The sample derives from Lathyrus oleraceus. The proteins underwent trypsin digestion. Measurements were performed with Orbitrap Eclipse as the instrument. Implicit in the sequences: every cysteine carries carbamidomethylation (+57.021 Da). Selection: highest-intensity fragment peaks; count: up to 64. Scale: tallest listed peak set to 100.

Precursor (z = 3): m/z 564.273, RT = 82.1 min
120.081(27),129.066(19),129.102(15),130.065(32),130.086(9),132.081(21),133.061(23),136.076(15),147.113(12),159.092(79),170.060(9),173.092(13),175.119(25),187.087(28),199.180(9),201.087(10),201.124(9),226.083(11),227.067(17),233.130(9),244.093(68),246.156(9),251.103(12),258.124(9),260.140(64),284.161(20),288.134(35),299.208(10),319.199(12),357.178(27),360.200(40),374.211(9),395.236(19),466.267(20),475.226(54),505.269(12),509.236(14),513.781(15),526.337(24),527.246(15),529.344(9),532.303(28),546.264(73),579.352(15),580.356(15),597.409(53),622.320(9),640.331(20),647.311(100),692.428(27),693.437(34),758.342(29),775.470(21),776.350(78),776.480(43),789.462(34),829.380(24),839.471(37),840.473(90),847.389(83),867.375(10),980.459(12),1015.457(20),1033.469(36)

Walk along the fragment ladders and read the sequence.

A precursor at m/z 564.273 with charge 3+ means a neutral mass of 1689.797 Da.

We read the y series from the C-terminus, starting from water plus a proton (19.018):
y1 175.119: +156.101 = R
y2 246.156: +71.037 = A
y3 360.200: +114.044 = N
y4 475.226: +115.026 = D
y5 546.264: +71.038 = A
y6 647.311: +101.047 = T
y7 776.350: +129.039 = E
y8 847.389: +71.039 = A
y9 1033.469: +186.080 = W
Beyond the last y ion, up to the whole peptide (MH+): 657.34 = residues not identified by this step

b ladder, read from the N-terminal end, beginning with a proton (1.007):
b2 244.093: +243.086 = perhaps D + Q, or E + N, or G + W (order unknown)
b3 357.178: +113.085 = L/I

Across the two ladders, b 357.178 to the complement of y 1033.469: 301.16 = residues not identified by this step

The steps fix [243.086]L[301.16]WAETADNAR, where a mass stands for residues that they leave open. L is written for L/I.

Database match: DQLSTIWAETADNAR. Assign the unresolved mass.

DQ weighs 243.086, for the gap of 243.086.
STI weighs 301.164, for the gap of 301.16.
Calculated mass 1689.796 Da; observed 1689.797 Da.

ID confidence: secure, 99%
Explained peaks: y1 (175.119), y2 (246.156), y3 (360.200), y4 (475.226), y5 (546.264), y6 (647.311), y7 (776.350), y8 (847.389), y9 (1033.469), b2 (244.093), b3 (357.178), y7-H2O (758.342), y8-H2O (829.380), y9-H2O (1015.457), b2-H2O (226.083), b2-NH3 (227.067), b5-H2O (527.246), b6-H2O (640.331), internal TA (173.092), internal AE (201.087), internal LS (201.124), internal WA (258.124), imm. W (159.092)